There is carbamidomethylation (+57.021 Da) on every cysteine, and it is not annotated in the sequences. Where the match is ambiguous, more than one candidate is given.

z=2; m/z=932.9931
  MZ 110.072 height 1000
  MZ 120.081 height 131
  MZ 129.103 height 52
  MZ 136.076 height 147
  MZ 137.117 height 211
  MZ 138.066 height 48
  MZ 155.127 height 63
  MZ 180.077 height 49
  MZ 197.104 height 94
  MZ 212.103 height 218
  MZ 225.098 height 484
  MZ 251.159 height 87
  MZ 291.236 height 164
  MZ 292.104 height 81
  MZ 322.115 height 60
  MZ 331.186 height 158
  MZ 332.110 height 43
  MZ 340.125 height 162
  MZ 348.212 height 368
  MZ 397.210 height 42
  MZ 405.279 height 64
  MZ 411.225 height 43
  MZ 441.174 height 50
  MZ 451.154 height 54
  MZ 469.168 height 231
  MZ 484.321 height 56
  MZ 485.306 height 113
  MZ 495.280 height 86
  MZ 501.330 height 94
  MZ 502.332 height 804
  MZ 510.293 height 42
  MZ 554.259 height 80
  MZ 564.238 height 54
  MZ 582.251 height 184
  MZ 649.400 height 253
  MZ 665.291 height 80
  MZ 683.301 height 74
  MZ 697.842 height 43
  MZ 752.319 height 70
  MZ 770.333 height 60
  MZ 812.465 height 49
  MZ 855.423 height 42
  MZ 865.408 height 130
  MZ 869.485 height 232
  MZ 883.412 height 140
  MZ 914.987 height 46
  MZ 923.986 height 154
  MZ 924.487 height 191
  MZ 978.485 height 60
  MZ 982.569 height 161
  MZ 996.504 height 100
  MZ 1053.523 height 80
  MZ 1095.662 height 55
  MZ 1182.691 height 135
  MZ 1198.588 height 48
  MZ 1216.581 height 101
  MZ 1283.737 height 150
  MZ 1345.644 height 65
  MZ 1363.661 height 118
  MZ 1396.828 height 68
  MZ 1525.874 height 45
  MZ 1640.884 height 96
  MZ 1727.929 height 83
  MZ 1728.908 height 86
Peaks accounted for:
y1: 155.127
y2: 291.236
y3: 405.279
y4: 502.332
y5: 649.400
y6: 812.465
y7: 869.485
y8: 982.569
y9: 1095.662
y10: 1182.691
y11: 1283.737
y12: 1396.828
y13: 1525.874
y14: 1640.884
y15: 1727.929
b2: 225.098
b3: 340.125
b4: 469.168
b5: 582.251
b6: 683.301
b7: 770.333
b8: 883.412
b9: 996.504
b10: 1053.523
b11: 1216.581
b12: 1363.661
y1-H2O: 137.117
y4-H2O: 484.321
y4-NH3: 485.306
b3-H2O: 322.115
b4-H2O: 451.154
b5-H2O: 564.238
b6-H2O: 665.291
b7-H2O: 752.319
b8-H2O: 865.408
b9-H2O: 978.485
b12-H2O: 1345.644
a2: 197.104
a4: 441.174
a5: 554.259
a8: 855.423
parent-H2O 2+: 923.986
parent-NH3 2+: 924.487
int. PN: 212.103
int. NK(+8.01): 251.159
int. SDE: 332.110
int. PNK(+8.01): 348.212
int. FPNK(+8.01): 495.280
H immonium: 110.072
F immonium: 120.081
Y immonium: 136.076
Likeliest peptide: HSDELTSLLGYFPNK(+8.01)K(+8.01) [0.99]
PTMs: a heavy SILAC label on K15 and a heavy SILAC label on K16 | Theoretical neutral mass: 1863.9702 Da | Precursor error: +0.8 ppm | Explained intensity: 90% | Cleavages seen: 15 of 15 | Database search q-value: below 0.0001 | Protein: DNA repair protein RAD50 (RAD50, Q92878) | Residues: 559-574 | Organism: Homo sapiens | Measured neutral mass: 1863.972 Da

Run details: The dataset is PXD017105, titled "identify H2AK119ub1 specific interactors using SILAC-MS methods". organism=Homo sapiens. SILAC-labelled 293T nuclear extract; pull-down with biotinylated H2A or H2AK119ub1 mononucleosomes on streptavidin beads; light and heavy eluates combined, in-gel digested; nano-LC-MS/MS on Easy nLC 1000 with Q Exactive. Sample details: strain: HEK293T; material: nuclear extract pull-down; extract: mononucleosome pull-down, in-gel digest; bait: H2AK119ub1 mononucleosome and unmodified H2A mononucleosome mixed. Digestion was done with trypsin. The measurements used Q Exactive as the mass spectrometer and HCD for fragmentation.